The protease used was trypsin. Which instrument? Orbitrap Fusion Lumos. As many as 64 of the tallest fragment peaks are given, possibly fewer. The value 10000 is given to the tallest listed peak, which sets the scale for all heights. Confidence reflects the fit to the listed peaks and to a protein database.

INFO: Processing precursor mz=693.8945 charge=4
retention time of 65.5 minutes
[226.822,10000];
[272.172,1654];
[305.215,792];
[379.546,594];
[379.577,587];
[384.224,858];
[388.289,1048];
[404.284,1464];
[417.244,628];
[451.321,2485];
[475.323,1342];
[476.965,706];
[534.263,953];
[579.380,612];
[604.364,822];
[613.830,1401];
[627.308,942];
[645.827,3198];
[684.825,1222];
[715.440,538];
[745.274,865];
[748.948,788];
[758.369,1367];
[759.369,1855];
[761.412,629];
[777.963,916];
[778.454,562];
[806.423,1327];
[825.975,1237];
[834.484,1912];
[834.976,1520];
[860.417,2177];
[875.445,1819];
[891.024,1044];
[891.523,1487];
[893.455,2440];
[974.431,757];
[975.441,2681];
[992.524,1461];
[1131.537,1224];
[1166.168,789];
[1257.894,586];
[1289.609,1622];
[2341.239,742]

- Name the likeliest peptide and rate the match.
  1. [+304.2071]-VAQ[+0.9840]SDSVINGLK[+304.2071]EENQK[+304.2071] (confidence 99%)

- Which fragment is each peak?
  y1+ (451.321), b6+ (893.455), y9++ (834.484), b6-H2O+ (875.445), y10++ isotope (891.523), b1+ (404.284), b7+ (992.524), b2+ (475.323), b5+ (806.423), y9-NH3++ (825.975), y10++ (891.024), internal VING (384.224), b3+ (604.364), whole tag (305.215), y7++ (748.948), y2+ (579.380)

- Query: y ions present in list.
  y1, y2, y7, y9 and y10.

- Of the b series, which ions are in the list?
  b1, b2, b3, b5, b6 and b7.

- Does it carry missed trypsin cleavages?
  After K12; 1 in total.

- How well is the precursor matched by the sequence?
  m/z calculated: 693.8944. Resulting error: +0.1 ppm.